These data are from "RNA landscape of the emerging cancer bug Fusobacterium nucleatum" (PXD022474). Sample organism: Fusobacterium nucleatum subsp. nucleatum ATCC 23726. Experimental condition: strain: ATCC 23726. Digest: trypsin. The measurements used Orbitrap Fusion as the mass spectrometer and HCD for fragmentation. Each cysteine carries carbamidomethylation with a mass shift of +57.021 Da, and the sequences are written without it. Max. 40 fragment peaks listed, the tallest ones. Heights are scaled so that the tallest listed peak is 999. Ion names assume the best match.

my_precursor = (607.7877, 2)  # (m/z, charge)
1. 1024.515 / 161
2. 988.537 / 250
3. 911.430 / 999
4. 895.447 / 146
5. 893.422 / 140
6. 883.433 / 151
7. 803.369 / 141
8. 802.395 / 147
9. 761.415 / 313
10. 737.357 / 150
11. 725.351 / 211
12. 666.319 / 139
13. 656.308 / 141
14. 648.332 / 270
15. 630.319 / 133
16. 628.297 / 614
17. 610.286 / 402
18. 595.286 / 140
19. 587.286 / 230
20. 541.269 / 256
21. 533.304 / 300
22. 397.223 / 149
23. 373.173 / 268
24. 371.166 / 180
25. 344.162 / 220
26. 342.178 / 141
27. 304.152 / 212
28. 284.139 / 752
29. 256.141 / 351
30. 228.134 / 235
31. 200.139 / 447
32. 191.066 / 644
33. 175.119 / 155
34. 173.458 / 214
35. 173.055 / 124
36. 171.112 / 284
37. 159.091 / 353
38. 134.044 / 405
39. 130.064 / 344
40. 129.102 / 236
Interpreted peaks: y1 +D 134.044; y2 +G 191.066; y3 +L 304.152; y5 +PW 587.286; b3 +KED 373.173; b5 +PA 541.269; b6 +S 628.297; b7 +P 725.351; b8 +W 911.430; b9 +L 1024.515; y2-H2O 173.055; y6-H2O 656.308; b6-H2O 610.286; b8-H2O 893.422; a8 883.433; int. LG 171.112; int. PW 284.139; int. PWL 397.223; immonium W 159.091
Match: KEDPASPWLGD, probability 0.99
Modified residues: none; Chemical formula: C54H79N13O19; Intensity explained: 58%; Bonds covered: 7 of 10; Protein's organism: Fusobacterium nucleatum; Precursor neutral mass: 1213.561 Da; Cleavage: one end was not made by the enzyme; Residues whose order the peaks leave open: K1-D3, P4-A5